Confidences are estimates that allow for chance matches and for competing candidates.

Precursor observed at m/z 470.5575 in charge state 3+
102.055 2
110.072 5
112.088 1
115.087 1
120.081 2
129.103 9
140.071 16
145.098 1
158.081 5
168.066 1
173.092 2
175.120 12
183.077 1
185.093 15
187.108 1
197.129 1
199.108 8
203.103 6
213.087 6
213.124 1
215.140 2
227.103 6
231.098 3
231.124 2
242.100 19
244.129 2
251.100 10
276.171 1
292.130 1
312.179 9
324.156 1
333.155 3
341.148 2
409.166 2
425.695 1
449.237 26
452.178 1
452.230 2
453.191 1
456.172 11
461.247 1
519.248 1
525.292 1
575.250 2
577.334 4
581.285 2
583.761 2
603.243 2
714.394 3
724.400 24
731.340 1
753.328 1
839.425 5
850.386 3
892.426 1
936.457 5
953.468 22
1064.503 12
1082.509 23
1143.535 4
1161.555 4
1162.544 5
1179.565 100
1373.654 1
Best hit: ETPENDFKHHR 99%
Modifications: none
Elemental formula: C60H88N20O20
Calculated mass: 1408.6484 Da
Error: +1.6 ppm
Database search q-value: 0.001
From protein: Nuclear speckle splicing regulatory protein 1 (NSRP1, Q9H0G5)
Location: 274-284
Protein's organism: Homo sapiens
Precursor neutral mass: 1408.651 Da
Order not fixed by the main ion series: E1-T2
Explained peaks:
ion	m/z
a1	102.055
immonium H	110.072
immonium R-NH3	112.088
immonium F	120.081
y1	175.120
TP internal	199.108
a2	203.103
b2-H2O	213.087
PE internal	227.103
b2	231.098
FK internal	276.171
y2	312.179
PEN internal	341.148
y3	449.237
PEND internal	456.172
y4	577.334
y9-H2O++	581.285
PENDF internal	603.243
y5	724.400
PENDFK internal	731.340
y6	839.425
y7-NH3	936.457
y7	953.468
y8-H2O	1064.503
y8	1082.509
y9-H2O	1161.555
y9-NH3	1162.544
y9	1179.565

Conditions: Biological source: Homo sapiens. Recorded for this sample: extract: MHC class I immunoprecipitated peptides. These peptides were analyzed without prior protease digestion. The instrument used was orbitrap.